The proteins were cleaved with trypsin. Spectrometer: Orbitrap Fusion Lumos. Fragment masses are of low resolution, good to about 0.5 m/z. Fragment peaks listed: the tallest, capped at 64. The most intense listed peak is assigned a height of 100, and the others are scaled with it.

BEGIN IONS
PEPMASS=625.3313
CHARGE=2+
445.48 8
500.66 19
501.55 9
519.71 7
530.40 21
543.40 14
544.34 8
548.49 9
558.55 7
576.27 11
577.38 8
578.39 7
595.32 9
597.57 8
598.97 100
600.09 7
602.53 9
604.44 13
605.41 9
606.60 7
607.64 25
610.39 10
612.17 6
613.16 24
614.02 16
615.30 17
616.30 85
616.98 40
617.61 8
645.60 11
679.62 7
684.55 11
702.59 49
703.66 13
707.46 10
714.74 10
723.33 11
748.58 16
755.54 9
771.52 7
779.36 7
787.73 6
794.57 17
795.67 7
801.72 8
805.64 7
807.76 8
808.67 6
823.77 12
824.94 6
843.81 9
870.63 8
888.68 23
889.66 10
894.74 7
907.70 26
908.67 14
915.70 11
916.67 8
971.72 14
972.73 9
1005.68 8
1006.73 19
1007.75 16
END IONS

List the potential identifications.
DFVSVGSLQAAR (confident)

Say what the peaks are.
y7 = 702.59; y9 = 888.68; b5-H2O = 530.40; p-H2O²⁺ = 616.30; y7+i = 703.66; y9+i = 889.66

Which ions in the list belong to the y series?
y7 and y9.